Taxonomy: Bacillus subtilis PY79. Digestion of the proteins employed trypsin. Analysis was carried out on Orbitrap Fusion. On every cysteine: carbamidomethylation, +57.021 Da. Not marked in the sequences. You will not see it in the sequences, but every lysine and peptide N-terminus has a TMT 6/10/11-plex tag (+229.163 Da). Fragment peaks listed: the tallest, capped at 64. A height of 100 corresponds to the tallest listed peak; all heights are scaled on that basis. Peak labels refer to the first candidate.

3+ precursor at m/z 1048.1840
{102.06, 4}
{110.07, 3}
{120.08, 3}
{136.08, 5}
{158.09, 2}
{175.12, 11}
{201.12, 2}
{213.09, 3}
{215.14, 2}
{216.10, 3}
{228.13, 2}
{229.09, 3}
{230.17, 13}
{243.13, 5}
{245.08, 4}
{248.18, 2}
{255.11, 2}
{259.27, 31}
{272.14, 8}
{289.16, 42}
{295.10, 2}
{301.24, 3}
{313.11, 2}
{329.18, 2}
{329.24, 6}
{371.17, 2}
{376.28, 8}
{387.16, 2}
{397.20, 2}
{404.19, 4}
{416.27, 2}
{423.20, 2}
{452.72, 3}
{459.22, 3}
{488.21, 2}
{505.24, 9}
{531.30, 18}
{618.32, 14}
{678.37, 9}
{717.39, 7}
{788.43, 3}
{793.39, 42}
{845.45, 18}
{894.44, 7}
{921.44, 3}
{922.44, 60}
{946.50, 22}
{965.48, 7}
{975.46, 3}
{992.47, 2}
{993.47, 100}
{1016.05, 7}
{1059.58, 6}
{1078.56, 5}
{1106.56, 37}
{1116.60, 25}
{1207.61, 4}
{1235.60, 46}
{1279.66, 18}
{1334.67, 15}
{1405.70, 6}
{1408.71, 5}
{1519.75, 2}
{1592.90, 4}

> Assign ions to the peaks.
175.12 → y1
289.16 → y2
404.19 → y3
505.24 → y4
618.32 → y5
717.39 → y6
788.43 → y7
845.45 → y8
946.50 → y9
1059.58 → y10
1116.60 → y11
1279.66 → y12
1408.71 → y13
329.24 → b1
416.27 → b2
531.30 → b3
678.37 → b4
793.39 → b5
922.44 → b6
993.47 → b7
1106.56 → b8
1235.60 → b9
1334.67 → b10
1405.70 → b11
1519.75 → b12
158.09 → y1-NH3
272.14 → y2-NH3
387.16 → y3-NH3
488.21 → y4-NH3
975.46 → b7-H2O
301.24 → a1
894.44 → a6
965.48 → a7
1078.56 → a8
1207.61 → a9
215.14 → int(LT)
216.10 → int(NT)
228.13 → int(GAV)
229.09 → int(NN)
243.13 → int(LE)
245.08 → int(DE)
329.18 → int(GLTG)
102.06 → immonium E
120.08 → immonium F
136.08 → immonium Y
230.17 → tag ion

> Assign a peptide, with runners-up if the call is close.
VSDFDEALEVANNTEYGLTGAVITN(+0.98)NR
P(correct): 99%

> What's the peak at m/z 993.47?
m/z 993.47 is labelled b7, which refers to the first 7 residues (VSDFDEA), charge 1+.